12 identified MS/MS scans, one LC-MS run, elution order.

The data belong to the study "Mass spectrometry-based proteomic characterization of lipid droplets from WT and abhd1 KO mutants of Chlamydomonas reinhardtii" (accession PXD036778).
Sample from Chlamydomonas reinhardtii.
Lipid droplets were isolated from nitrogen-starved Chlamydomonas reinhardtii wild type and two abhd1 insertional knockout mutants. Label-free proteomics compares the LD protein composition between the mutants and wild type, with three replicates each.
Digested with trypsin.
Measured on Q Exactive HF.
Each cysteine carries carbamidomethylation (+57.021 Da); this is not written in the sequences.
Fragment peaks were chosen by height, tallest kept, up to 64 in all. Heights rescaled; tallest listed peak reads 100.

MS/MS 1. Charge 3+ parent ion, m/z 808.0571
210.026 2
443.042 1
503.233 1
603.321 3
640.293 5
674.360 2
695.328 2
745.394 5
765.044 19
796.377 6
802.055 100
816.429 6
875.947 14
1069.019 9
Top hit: EREQEGHRQEQQAAAAAAASQR
Reliability: 0.90
Formula: C95H156N38O37
Error: +0.0 ppm
Bond coverage: 8 of 21
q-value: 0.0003
Protein: AB hydrolase-1 domain-containing protein (CHLRE_06g278119v5, A0A2K3DNW7)
Precursor neutral mass: 2421.149 Da
Peak labels: [(603.321, "y6"), (674.360, "y7"), (745.394, "y8"), (816.429, "y9"), (875.947, "y17²⁺"), (1069.019, "y20²⁺"), (765.044, "y21³⁺"), (640.293, "b10²⁺"), (503.233, "b8-NH3²⁺"), (695.328, "b11-H2O²⁺"), (802.055, "prec-H2O³⁺")]

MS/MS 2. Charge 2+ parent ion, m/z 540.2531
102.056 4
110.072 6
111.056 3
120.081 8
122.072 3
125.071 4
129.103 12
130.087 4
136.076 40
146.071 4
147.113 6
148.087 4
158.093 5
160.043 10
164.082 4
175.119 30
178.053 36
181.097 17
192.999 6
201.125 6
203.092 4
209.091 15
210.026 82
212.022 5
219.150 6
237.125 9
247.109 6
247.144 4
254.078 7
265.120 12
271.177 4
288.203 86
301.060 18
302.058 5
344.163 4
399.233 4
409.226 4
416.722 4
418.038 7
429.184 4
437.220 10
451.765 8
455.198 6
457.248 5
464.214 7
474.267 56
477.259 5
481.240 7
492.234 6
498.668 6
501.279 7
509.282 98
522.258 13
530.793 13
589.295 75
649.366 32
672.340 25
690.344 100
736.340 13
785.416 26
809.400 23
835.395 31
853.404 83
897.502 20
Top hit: EPYTDADLR
Reliability: 0.99
Formula: C46H70N12O18
Error: -1.3 ppm
Bond coverage: 6 of 8
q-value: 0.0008
Protein: Uncharacterized protein (CHLRE_08g375350v5, A0A2K3DHN3)
Precursor neutral mass: 1078.492 Da
Peak labels: [(175.119, "y1"), (288.203, "y2"), (474.267, "y4"), (589.295, "y5"), (690.344, "y6"), (853.404, "y7"), (158.093, "y1-NH3"), (271.177, "y2-NH3"), (835.395, "y7-H2O"), (209.091, "b2-H2O"), (102.056, "a1"), (237.125, "internal-YT-CO"), (247.109, "internal-YT-H2O"), (265.120, "internal-YT"), (136.076, "immonium Y")]

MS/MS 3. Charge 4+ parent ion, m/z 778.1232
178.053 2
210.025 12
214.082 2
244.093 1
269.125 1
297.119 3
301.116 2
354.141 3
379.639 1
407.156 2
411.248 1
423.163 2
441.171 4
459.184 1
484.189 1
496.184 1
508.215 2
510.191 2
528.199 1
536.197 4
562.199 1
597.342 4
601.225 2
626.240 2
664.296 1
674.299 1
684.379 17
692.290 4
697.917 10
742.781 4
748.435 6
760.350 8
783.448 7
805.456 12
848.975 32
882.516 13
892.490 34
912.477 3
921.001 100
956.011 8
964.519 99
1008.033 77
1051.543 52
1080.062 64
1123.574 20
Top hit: EAGGGSSSGSSSGSSSGSSNTGTRVVVVSSVVHR
Reliability: 0.99
Formula: C121H205N43O53
Error: -1.0 ppm
Bond coverage: 17 of 33
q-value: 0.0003
Precursor neutral mass: 3108.464 Da
Peak labels: [(411.248, "y3"), (597.342, "y5"), (684.379, "y6"), (783.448, "y7"), (882.516, "y8"), (697.917, "y13²⁺"), (748.435, "y14²⁺"), (805.456, "y15²⁺"), (848.975, "y16²⁺"), (892.490, "y17²⁺"), (921.001, "y18²⁺"), (964.519, "y19²⁺"), (1008.033, "y20²⁺"), (1051.543, "y21²⁺"), (1080.062, "y22²⁺"), (1123.574, "y23²⁺"), (459.184, "b6"), (912.477, "y18-NH3²⁺"), (956.011, "y19-NH3²⁺"), (297.119, "b4-H2O"), (354.141, "b5-H2O"), (441.171, "b6-H2O"), (528.199, "b7-H2O")]

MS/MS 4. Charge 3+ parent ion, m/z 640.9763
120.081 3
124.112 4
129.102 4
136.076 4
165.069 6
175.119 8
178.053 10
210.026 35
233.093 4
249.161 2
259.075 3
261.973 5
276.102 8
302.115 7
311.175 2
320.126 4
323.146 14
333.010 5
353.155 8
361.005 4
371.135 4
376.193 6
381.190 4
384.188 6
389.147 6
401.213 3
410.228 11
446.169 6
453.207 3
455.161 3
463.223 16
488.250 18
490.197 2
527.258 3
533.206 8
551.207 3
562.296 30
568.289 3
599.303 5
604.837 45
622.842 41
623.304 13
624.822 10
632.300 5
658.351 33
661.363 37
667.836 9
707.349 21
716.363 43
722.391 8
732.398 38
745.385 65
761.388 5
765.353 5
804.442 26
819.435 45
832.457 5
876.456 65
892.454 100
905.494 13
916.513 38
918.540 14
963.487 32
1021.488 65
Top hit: M[Oxidation]QVDPANKEFSGISPER
Reliability: 0.99
Formula: C81H129N23O29S
Error: +1.2 ppm
Bond coverage: 10 of 16
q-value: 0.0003
Protein: Dolichyl-diphosphooligosaccharide--protein glycosyltransferase subunit DAD1 (CHLRE_02g108400v5, A8I3Q3)
Precursor neutral mass: 1919.907 Da
Peak labels: [(175.119, "y1"), (401.213, "y3"), (488.250, "y4"), (658.351, "y6"), (745.385, "y7"), (892.454, "y8"), (1021.488, "y9"), (667.836, "y12²⁺"), (716.363, "y13²⁺"), (276.102, "b2"), (490.197, "b4"), (632.300, "b11²⁺"), (384.188, "y3-NH3"), (623.304, "y11-H2O²⁺"), (707.349, "y13-H2O²⁺"), (765.353, "y14-NH3²⁺"), (259.075, "b2-NH3"), (120.081, "immonium F")]

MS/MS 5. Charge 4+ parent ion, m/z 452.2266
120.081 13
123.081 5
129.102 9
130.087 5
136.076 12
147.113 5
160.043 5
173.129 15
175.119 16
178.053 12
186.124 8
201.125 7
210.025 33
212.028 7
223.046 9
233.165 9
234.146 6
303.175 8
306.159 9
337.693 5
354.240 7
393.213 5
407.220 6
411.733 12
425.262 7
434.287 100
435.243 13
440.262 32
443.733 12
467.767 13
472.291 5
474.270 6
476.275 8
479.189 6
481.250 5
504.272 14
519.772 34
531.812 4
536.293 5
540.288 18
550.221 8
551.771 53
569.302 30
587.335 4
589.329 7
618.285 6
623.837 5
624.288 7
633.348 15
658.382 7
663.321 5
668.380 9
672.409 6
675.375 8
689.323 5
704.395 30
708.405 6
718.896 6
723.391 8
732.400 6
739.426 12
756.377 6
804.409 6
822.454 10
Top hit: FLQDTVSEM[Oxidation]AKDLHR
Reliability: 0.99
Formula: C77H124N22O26S
Error: -0.3 ppm
Bond coverage: 7 of 14
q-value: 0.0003
Protein: Mitochondrial proton/calcium exchanger protein (CHLRE_15g639150v5, A0A2K3CWS2)
Precursor neutral mass: 1804.877 Da
Peak labels: [(175.119, "y1"), (425.262, "y3"), (540.288, "y4"), (668.380, "y5"), (739.426, "y6"), (443.733, "y7²⁺"), (551.771, "y9²⁺"), (822.454, "y7-CH4SO"), (411.733, "y7-CH4SO²⁺"), (519.772, "y9-CH4SO²⁺"), (233.165, "a2"), (120.081, "immonium F")]

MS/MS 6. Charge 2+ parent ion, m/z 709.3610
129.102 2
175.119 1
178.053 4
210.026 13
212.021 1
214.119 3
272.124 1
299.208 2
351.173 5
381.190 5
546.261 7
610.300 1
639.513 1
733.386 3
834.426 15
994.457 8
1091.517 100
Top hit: GVGLPCTTTEAVGR
Reliability: 0.90
Formula: C58H100N18O21S
Error: +3.1 ppm
Bond coverage: 6 of 13
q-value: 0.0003
Protein: NAD-dependent epimerase/dehydratase domain-containing protein (CHLRE_16g650000v5, A8J9I9)
Precursor neutral mass: 1416.707 Da
Peak labels: [(175.119, "y1"), (733.386, "y7"), (834.426, "y8"), (994.457, "y9"), (1091.517, "y10"), (546.261, "y10²⁺"), (214.119, "b3"), (129.102, "a2")]

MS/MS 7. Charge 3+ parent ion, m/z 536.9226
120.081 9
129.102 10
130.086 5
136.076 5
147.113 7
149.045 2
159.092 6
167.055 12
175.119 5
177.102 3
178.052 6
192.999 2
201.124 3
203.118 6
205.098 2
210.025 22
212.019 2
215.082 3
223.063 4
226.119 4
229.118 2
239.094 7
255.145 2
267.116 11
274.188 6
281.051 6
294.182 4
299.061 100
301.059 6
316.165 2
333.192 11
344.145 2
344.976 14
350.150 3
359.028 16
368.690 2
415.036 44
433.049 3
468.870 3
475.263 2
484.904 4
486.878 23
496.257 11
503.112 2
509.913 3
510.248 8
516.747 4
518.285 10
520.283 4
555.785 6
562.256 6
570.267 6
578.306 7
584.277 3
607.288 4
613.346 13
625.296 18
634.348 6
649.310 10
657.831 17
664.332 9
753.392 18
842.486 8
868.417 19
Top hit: M[Oxidation]FGFNKDKEYWK
Reliability: 0.99
Formula: C76H105N17O20S
Error: +1.1 ppm
Bond coverage: 8 of 11
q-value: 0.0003
Protein: ADP,ATP carrier protein (ABT, P27080)
Precursor neutral mass: 1607.746 Da
Peak labels: [(147.113, "y1"), (333.192, "y2"), (496.257, "y3"), (625.296, "y4"), (753.392, "y5"), (868.417, "y6"), (555.785, "y8²⁺"), (657.831, "y10²⁺"), (129.102, "y1-H2O"), (130.086, "y1-NH3"), (316.165, "y2-NH3"), (607.288, "y4-H2O"), (368.690, "y5-NH3²⁺"), (649.310, "y10-NH3²⁺"), (267.116, "a2"), (120.081, "immonium F"), (136.076, "immonium Y"), (159.092, "immonium W")]

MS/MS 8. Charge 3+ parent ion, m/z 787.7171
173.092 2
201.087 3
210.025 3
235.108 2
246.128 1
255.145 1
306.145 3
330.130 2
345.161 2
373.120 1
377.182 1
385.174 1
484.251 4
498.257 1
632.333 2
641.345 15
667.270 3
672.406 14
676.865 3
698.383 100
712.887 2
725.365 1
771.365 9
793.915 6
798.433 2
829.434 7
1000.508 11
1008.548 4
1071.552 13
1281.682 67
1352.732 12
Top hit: AEETCLAYAAPLATKATDHAEK
Reliability: 0.90
Formula: C101H161N27O36S
Error: -1.0 ppm
Bond coverage: 10 of 21
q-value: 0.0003
Protein: Uncharacterized protein (CHLRE_09g405500v5, A0A2K3DF70)
Precursor neutral mass: 2360.129 Da
Peak labels: [(484.251, "y4"), (771.365, "y7"), (1000.508, "y9"), (1071.552, "y10"), (1281.682, "y12"), (641.345, "y12²⁺"), (1352.732, "y13"), (676.865, "y13²⁺"), (793.915, "y15²⁺"), (829.434, "y16²⁺"), (201.087, "b2"), (330.130, "b3"), (377.182, "y7-H2O²⁺"), (173.092, "a2"), (235.108, "internal-AY"), (306.145, "internal-AYA"), (345.161, "internal-CLA")]

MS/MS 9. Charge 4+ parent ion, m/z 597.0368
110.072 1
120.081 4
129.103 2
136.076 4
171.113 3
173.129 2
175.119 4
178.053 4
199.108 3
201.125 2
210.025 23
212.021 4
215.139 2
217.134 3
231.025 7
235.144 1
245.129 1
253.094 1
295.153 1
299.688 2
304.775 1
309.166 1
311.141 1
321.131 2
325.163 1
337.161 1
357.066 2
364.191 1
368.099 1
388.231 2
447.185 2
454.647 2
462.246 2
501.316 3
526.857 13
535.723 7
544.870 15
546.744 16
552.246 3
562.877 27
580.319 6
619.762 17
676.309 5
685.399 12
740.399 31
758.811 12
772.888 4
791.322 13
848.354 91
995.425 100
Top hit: HDASGCKGGAEPAYDALSPLAAAR
Reliability: 0.90
Formula: C100H157N31O35S
Error: +0.1 ppm
Bond coverage: 9 of 23
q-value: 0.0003
Protein: protein-S-isoprenylcysteine alpha-carbonyl methylesterase (CHLRE_02g119050v5, A0A2K3E3N0)
Precursor neutral mass: 2384.118 Da
Peak labels: [(175.119, "y1"), (388.231, "y4"), (501.316, "y5"), (299.688, "y6²⁺"), (685.399, "y7"), (253.094, "b2"), (535.723, "b11²⁺"), (619.762, "b13²⁺"), (758.811, "b15²⁺"), (110.072, "immonium H"), (136.076, "immonium Y")]

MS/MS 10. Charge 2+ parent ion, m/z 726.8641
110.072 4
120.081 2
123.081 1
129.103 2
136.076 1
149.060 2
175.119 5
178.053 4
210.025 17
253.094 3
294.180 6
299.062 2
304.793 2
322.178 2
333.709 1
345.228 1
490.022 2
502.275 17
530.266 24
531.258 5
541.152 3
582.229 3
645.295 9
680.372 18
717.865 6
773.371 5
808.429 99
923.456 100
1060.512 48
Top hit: [Gln->pyro-Glu]-QPLAHDGAGTFSLR
Reliability: 0.90
Formula: C64H97N19O20
Error: -1.4 ppm
Bond coverage: 6 of 13
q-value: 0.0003
Protein: Dolichyl-diphosphooligosaccharide--protein glycosyltransferase 48 kDa subunit (CHLRE_14g614100v5, A0A2K3CXI7)
Precursor neutral mass: 1451.714 Da
Peak labels: [(175.119, "y1"), (680.372, "y6"), (808.429, "y8"), (923.456, "y9"), (1060.512, "y10"), (322.178, "b3"), (530.266, "b5"), (645.295, "b6"), (294.180, "a3"), (502.275, "a5"), (717.865, "prec-H2O²⁺"), (253.094, "internal-HD"), (110.072, "immonium H"), (120.081, "immonium F")]

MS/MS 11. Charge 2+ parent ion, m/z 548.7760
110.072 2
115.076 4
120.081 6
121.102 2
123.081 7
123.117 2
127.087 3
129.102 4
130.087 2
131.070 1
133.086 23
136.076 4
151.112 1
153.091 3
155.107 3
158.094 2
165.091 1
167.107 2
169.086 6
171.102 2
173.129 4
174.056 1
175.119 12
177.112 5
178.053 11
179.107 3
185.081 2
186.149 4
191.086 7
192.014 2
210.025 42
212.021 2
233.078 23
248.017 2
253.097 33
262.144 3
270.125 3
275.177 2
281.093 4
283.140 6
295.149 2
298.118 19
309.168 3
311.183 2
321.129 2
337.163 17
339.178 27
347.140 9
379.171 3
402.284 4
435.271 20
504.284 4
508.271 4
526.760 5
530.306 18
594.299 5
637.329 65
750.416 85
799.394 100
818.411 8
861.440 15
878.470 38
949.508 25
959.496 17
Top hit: M[Oxidation]AQLSDLFR
Reliability: 0.99
Formula: C47H77N13O15S
Error: -0.8 ppm
Bond coverage: 6 of 8
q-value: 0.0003
Protein: Endonuclease/exonuclease/phosphatase domain-containing protein (CHLRE_17g733950v5, A0A2K3CR77)
Precursor neutral mass: 1095.537 Da
Peak labels: [(175.119, "y1"), (435.271, "y3"), (637.329, "y5"), (750.416, "y6"), (878.470, "y7"), (949.508, "y8"), (347.140, "b3"), (158.094, "y1-NH3"), (861.440, "y7-NH3"), (283.140, "b3-CH4SO"), (191.086, "a2"), (120.081, "immonium F")]

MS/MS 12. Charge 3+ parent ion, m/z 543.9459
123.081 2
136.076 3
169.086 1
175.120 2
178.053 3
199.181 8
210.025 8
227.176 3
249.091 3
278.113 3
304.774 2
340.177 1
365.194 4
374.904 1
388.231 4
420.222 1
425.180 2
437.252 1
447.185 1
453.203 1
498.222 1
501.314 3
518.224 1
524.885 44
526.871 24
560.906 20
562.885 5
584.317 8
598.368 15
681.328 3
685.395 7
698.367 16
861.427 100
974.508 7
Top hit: GGAEPAYDALSPLAAAR
Reliability: 0.90
Formula: C71H112N20O24
Error: +0.0 ppm
Bond coverage: 5 of 16
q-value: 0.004
Protein: protein-S-isoprenylcysteine alpha-carbonyl methylesterase (CHLRE_02g119050v5, A0A2K3E3N0)
Precursor neutral mass: 1628.816 Da
Peak labels: [(175.120, "y1"), (388.231, "y4"), (501.314, "y5"), (598.368, "y6"), (685.395, "y7"), (136.076, "immonium Y")]
Probable co-eluting peptide: LIYNFVYR, 2+, precursor 544.30. Ions: b2 227.176, y3 437.252, y4 584.317, y5 698.367, y6 861.427, y7 974.508